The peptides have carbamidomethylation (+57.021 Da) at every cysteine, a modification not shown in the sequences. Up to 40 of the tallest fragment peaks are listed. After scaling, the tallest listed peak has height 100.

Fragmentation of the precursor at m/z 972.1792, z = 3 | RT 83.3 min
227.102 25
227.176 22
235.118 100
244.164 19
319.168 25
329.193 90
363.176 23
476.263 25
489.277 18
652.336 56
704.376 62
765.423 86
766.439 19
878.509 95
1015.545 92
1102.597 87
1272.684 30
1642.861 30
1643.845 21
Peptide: LLDPHQITKPEPEGAWSHLLYAVSGR - 0.90
Error: +0.7 ppm
Backbone bonds with an ion: 9 of 25
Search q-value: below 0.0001
Precursor neutral mass: 2913.516 Da
Residues the ladder does not order: D3-Q6, I7-E11, P12-W16, S17-H18, A22-V23, S24-R26
Labelled peaks:
227.102 25 int(PE)
227.176 22 b2
235.118 100 int(PH)
244.164 19 unknown
319.168 25 y3
329.193 90 unknown
363.176 23 int(PHQ)
476.263 25 int(PHQI)
489.277 18 y5
652.336 56 y6
704.376 62 b6
765.423 86 y7
766.439 19 unknown
878.509 95 y8
1015.545 92 unknown
1102.597 87 y10
1272.684 30 b11
1642.861 30 y15
1643.845 21 unknown

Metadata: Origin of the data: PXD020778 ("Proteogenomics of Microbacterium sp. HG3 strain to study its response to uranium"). Biological source: Microbacterium sp. Sample details: strain: HG3. The digesting enzyme was trypsin. Instrument used: Q Exactive HF.